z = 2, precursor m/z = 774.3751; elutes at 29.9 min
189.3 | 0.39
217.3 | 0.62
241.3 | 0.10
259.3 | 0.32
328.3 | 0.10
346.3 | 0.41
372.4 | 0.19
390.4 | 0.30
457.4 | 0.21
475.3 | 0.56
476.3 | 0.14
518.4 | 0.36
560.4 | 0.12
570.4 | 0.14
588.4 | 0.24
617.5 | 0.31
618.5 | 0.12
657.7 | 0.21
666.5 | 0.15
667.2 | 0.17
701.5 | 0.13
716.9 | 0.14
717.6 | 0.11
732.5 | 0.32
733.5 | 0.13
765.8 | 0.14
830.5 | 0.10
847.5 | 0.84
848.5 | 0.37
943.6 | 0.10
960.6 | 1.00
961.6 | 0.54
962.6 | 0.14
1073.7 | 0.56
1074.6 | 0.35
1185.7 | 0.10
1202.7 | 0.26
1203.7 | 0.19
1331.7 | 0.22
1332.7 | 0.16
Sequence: SEEELLDDVKNEK
Estimated confidence: firm
Could also be: -
Modifications: none
Share of listed intensity explained: 94%
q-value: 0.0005
Measured neutral mass: 1546.736 Da
Peak annotations:
189.3	a2+
217.3	b2+
259.3	y2-NH3+
328.3	b3-H2O+
346.3	b3+
372.4	y3-H2O+
390.4	y3+
457.4	b4-H2O+
475.3	b4+
476.3	b4+ M+1
518.4	y4+
560.4	a5+
570.4	b5-H2O+
588.4	b5+
617.5	y5+
618.5	y5+ M+1
657.7	y11-H2O++
666.5	y11++
701.5	b6+
732.5	y6+
733.5	y6+ M+1
765.8	p-H2O++
830.5	y7-NH3+
847.5	y7+
848.5	y7+ M+1
943.6	y8-NH3+
960.6	y8+
961.6	y8+ M+1
1073.7	y9+
1074.6	y9+ M+1
1185.7	y10-NH3+
1202.7	y10+
1203.7	y10+ M+1
1331.7	y11+
1332.7	y11+ M+1

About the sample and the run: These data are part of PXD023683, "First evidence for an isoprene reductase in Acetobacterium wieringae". Sample details: organism: enrichment culture (Acetobacterium wieringae and Comamonas sp.); material: cells; medium: H2/bicarbonate minimal medium; treatment: isoprene; time: 10 days. Enzyme used for proteolysis: trypsin. Instrument and fragmentation method: Orbitrap Fusion Lumos, HCD. Fragments were measured at unit resolution, so match them within 0.5 m/z.